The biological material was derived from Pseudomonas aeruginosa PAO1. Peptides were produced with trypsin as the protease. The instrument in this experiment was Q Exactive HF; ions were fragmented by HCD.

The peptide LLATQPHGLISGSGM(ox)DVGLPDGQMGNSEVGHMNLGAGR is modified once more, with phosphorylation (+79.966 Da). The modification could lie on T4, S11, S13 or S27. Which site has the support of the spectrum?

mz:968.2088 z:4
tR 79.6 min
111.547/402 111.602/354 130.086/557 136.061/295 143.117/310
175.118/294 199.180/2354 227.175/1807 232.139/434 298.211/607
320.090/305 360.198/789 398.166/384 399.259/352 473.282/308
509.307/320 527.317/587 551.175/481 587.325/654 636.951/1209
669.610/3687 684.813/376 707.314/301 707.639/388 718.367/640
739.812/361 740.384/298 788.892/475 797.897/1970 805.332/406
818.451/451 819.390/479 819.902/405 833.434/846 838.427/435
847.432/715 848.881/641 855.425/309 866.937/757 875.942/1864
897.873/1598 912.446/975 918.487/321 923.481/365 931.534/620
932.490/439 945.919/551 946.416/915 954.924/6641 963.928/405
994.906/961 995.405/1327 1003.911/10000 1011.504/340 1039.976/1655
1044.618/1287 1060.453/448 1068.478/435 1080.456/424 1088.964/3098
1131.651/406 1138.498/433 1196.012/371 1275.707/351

y19+++ at 669.610, y19++ at 1003.911 and y21++ at 1088.964: consistent with S27, not with S13. Supporting ion data: y19+++ at 669.610, y19++ at 1003.911 and y21++ at 1088.964. Fit: S27, not S11. Checked against y19+++ at 669.610, y19++ at 1003.911 and y21++ at 1088.964: S27 fits, no fit for T4. The peptide is LLATQPHGLISGSGM(ox)DVGLPDGQMGNS(ph)EVGHMNLGAGR; the site is S27.

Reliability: 0.90
Peak identities:
| m/z | ion |
|---|---|
| 175.118 | y1 |
| 199.180 | a2 |
| 227.175 | b2 |
| 232.139 | y2 |
| 298.211 | b3 |
| 320.090 | GM(ox)D internal |
| 360.198 | y4 |
| 398.166 | PDGQ internal |
| 399.259 | b4 |
| 473.282 | y5 |
| 509.307 | b5-H2O |
| 527.317 | b5 |
| 587.325 | y6 |
| 669.610 | y19+++ |
| 718.367 | y7 |
| 739.812 | y14++ |
| 740.384 | b15++ |
| 788.892 | b16-H2O++ |
| 797.897 | b16++ |
| 805.332 | y15++ |
| 818.451 | b8 |
| 838.427 | b17-H2O++ |
| 847.432 | b17++ |
| 848.881 | y17-H3PO4++ |
| 855.425 | y8 |
| 866.937 | b18-H2O++ |
| 875.942 | b18++ |
| 897.873 | y17++ |
| 912.446 | y9 |
| 923.481 | b19-H2O++ |
| 931.534 | b9 |
| 932.490 | b19++ |
| 954.924 | y19-H3PO4++ |
| 994.906 | y19-H2O++ |
| 995.405 | y19-NH3++ |
| 1003.911 | y19++ |
| 1011.504 | y10 |
| 1039.976 | y21-H3PO4++ |
| 1044.618 | b10 |
| 1060.453 | y20++ |
| 1080.456 | y21-NH3++ |
| 1088.964 | y21++ |
| 1131.651 | b11 |
| 1138.498 | y22++ |
| 1196.012 | y23++ |
| 1275.707 | b13 |